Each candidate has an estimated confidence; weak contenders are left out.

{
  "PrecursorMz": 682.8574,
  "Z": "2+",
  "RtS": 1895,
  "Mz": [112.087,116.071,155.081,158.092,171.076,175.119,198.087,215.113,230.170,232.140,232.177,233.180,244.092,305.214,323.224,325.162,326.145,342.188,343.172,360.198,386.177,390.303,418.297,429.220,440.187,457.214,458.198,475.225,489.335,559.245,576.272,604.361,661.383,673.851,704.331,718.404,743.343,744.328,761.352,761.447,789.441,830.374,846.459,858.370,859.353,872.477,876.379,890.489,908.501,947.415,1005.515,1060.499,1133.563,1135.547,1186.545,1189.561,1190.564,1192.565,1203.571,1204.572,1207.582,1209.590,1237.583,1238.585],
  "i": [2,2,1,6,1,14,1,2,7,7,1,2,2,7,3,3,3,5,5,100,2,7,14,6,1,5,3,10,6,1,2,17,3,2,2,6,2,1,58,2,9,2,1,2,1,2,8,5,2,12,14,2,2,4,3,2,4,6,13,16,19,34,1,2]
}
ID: [TMTpro]-LADGGATN[Deamidated]QGR
Estimated probability: 0.99
Calculated mass: 1363.7016 Da | Error: -1.0 ppm | Bonds covered: 10 of 10 | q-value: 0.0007 | Protein's organism: Homo sapiens | Neutral mass: 1363.700 Da
Peak assignments:
imm R-NH3	112.087
y_1-NH3	158.092
y_1	175.119
y_2-NH3	215.113
y_2	232.140
internal N[Deamidated]Q	244.092
cleaved tag	305.214
y_3-H2O	342.188
y_3-NH3	343.172
y_3	360.198
a_1	390.303
b_1	418.297
y_4-H2O	457.214
y_4-NH3	458.198
y_4	475.225
b_2	489.335
y_5-NH3	559.245
y_5	576.272
b_3	604.361
b_4	661.383
prec-H2O++	673.851
y_7	704.331
b_5	718.404
y_8-H2O	743.343
y_8-NH3	744.328
y_8	761.352
a_6	761.447
b_6	789.441
y_9-H2O	858.370
y_9-NH3	859.353
b_7-H2O	872.477
y_9	876.379
b_7	890.489
y_10	947.415
b_8	1005.515

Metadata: The sample derives from Homo sapiens. Digest: trypsin. Instrument and fragmentation method: Orbitrap Exploris 480, HCD.